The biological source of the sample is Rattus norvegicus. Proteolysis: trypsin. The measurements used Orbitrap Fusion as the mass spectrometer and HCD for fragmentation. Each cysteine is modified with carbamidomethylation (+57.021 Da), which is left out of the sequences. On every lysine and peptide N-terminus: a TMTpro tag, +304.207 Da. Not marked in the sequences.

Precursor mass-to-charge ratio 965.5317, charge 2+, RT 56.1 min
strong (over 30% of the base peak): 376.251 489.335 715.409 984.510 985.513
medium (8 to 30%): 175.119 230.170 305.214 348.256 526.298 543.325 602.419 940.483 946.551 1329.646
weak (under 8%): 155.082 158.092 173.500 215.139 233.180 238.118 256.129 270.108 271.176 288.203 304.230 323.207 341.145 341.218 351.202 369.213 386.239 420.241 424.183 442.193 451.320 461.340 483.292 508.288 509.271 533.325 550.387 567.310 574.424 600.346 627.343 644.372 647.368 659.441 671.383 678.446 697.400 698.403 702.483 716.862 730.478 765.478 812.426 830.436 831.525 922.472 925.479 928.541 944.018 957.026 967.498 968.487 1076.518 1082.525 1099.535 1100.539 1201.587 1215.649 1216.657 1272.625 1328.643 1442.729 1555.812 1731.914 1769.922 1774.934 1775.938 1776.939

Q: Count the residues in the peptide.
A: 17 residues long.

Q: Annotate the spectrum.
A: {"175.119": "y1 +R", "288.203": "y2 +I", "543.325": "y5 +PGT", "644.372": "y6 +T", "715.409": "y7 +A", "830.436": "y8 +D", "984.510": "y10 +PG", "1099.535": "y11 +D", "1328.643": "y14 +GAT", "376.251": "b1 +A", "489.335": "b2 +L", "602.419": "b3 +I", "659.441": "b4 +G", "730.478": "b5 +A", "831.525": "b6 +T", "946.551": "b7 +D", "1215.649": "b10 +PGD", "158.092": "y1-NH3", "271.176": "y2-NH3", "526.298": "y5-NH3", "627.343": "y6-NH3", "697.400": "y7-H2O", "812.426": "y8-H2O", "928.541": "b7-H2O", "348.256": "a1", "461.340": "a2", "574.424": "a3", "702.483": "a5", "957.026": "precursor-NH3++", "155.082": "int PG", "215.139": "int TI", "238.118": "int TPG-H2O", "256.129": "int TPG", "270.108": "int DPG", "341.145": "int PGDA", "369.213": "int PGTI", "442.193": "int PGDAT", "305.214": "cleaved tag", "985.513": "y10 M+1", "1216.657": "b10 M+1"}

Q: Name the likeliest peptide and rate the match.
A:
1. ALIGATDPGDATPGTIR (prob. 0.99)

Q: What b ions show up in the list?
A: b1, b2, b3, b4, b5, b6, b7 and b10.

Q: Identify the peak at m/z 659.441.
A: The ion b4 gives the peak at m/z 659.441; it corresponds to the first 4 residues (ALIG), charge 1+.

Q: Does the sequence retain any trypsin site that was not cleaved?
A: None were missed.